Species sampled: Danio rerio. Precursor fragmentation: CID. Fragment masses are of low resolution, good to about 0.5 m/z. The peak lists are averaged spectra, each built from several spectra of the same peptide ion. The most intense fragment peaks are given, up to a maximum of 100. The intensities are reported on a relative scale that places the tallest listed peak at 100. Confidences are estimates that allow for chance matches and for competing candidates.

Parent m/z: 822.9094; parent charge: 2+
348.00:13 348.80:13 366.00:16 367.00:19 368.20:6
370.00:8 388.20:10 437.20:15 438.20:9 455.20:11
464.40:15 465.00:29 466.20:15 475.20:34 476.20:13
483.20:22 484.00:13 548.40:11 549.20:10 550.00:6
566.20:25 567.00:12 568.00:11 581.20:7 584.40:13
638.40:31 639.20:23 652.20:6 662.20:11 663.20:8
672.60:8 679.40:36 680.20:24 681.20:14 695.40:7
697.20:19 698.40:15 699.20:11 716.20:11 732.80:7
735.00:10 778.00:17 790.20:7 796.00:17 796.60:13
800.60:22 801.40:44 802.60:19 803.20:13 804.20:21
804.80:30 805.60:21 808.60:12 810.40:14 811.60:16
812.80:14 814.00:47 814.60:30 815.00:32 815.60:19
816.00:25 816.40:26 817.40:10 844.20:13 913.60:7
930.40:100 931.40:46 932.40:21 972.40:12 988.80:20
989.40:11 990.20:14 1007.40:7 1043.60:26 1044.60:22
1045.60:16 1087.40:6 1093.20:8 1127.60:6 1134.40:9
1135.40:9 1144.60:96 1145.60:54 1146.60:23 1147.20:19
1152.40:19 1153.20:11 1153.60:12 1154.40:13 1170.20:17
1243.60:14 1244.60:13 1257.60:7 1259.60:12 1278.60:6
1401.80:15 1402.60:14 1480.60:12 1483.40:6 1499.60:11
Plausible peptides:
1. ENGTVTIEYYSQLK (confidence 99%)
Modifications: none
Formula: C73H113N17O26
Calculated mass: 1643.8043 Da
Protein's organism: Danio rerio
Order taken from the database: E1-N2, G3-T4, Q12-K14
Labelled peaks:
mz,ion
388.20,y3
475.20,y4
476.20,y4 iso1
483.20,b5-H2O
584.40,b6-H2O
638.40,y5
801.40,y6
802.60,y6 iso1
814.00,prec-H2O^2
913.60,y7-NH3
930.40,y7
931.40,y7 iso1
989.40,b9-H2O
1007.40,b9
1043.60,y8
1127.60,y9-NH3
1144.60,y9
1145.60,y9 iso1
1243.60,y10
1244.60,y10 iso1
1257.60,b11
1401.80,y12
1480.60,b13-H2O